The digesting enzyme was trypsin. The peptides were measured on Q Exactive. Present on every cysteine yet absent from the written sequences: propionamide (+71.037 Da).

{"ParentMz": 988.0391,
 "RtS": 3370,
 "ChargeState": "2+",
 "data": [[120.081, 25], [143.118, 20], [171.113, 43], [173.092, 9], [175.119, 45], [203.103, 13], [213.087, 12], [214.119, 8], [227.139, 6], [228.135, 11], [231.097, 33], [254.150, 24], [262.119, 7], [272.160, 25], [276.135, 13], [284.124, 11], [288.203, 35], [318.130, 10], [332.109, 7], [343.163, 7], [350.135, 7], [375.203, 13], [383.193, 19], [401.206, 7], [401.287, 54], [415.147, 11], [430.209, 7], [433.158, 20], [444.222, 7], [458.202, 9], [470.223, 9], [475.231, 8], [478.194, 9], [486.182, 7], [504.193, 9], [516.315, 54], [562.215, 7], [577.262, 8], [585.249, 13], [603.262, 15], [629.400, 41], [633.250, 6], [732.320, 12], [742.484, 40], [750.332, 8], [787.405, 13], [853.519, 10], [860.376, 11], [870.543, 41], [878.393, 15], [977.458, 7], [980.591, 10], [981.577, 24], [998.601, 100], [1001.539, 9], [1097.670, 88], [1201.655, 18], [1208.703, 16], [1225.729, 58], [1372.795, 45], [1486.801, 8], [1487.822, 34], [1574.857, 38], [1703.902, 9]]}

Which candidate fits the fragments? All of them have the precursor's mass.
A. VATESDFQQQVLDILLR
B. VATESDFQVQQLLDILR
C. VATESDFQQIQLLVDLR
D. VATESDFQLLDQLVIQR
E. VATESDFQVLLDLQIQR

The peptide is VATESDFQVQQLLDILR (B).

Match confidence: probable, 90%
Explained peaks:
- imm F, 120.081
- a2, 143.118
- b2, 171.113
- internal-AT, 173.092
- y1, 175.119
- internal-TE-CO, 203.103
- internal-TE-H2O, 213.087
- internal-QV, 228.135
- internal-TE, 231.097
- b3-H2O, 254.150
- b3, 272.160
- internal-FQ, 276.135
- y2, 288.203
- internal-TES, 318.130
- internal-ESD, 332.109
- internal-SDF, 350.135
- internal-FQV, 375.203
- b4-H2O, 383.193
- b4, 401.206
- y3, 401.287
- internal-TESD, 433.158
- b5-H2O, 470.223
- internal-SDFQ, 478.194
- y4, 516.315
- b6-H2O, 585.249
- b6, 603.262
- y5, 629.400
- b7-H2O, 732.320
- y6, 742.484
- b7, 750.332
- y7-NH3, 853.519
- b8-H2O, 860.376
- y7, 870.543
- b8, 878.393
- b9, 977.458
- y8-H2O, 980.591
- y8-NH3, 981.577
- y8, 998.601
- y9, 1097.670
- y10-NH3, 1208.703
- y10, 1225.729
- y11, 1372.795
- y12, 1487.822
- y13, 1574.857
- y14, 1703.902